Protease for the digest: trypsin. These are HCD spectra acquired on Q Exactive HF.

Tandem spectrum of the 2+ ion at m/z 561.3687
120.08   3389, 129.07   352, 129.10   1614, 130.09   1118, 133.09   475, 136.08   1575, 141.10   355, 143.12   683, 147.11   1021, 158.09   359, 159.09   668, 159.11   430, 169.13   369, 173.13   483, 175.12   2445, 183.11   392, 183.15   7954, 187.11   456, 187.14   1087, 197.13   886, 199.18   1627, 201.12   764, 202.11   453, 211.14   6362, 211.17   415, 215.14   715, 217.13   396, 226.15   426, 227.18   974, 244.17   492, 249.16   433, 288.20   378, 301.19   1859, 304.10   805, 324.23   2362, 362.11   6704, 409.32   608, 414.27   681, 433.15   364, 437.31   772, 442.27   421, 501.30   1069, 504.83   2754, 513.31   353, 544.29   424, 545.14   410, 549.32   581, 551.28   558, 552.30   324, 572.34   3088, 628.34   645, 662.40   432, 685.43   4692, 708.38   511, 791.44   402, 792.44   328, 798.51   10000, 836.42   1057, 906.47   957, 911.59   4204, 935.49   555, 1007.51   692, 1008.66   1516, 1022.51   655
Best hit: IPILIASLGPK (almost certain)
Molecular formula: C54H96N12O13 | Calculated monoisotopic mass: 1120.7220 Da | Error: +0.8 ppm | Share of listed intensity explained: 63% | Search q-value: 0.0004 | Order not fixed by the main ion series: none
Annotation: 129.10 (y1-H2O) | 130.09 (y1-NH3) | 147.11 (y1) | 173.13 (int. SL-CO) | 183.11 (int. SL-H2O) | 183.15 (a2) | 199.18 (int. IL-CO) | 201.12 (int. SL) | 211.14 (b2) | 226.15 (y2-H2O) | 227.18 (int. IL) | 244.17 (y2) | 301.19 (y3) | 324.23 (b3) | 409.32 (a4) | 414.27 (y4) | 437.31 (b4) | 501.30 (y5) | 504.83 (y10(2+)) | 572.34 (y6) | 685.43 (y7) | 798.51 (y8) | 911.59 (y9) | 1008.66 (y10)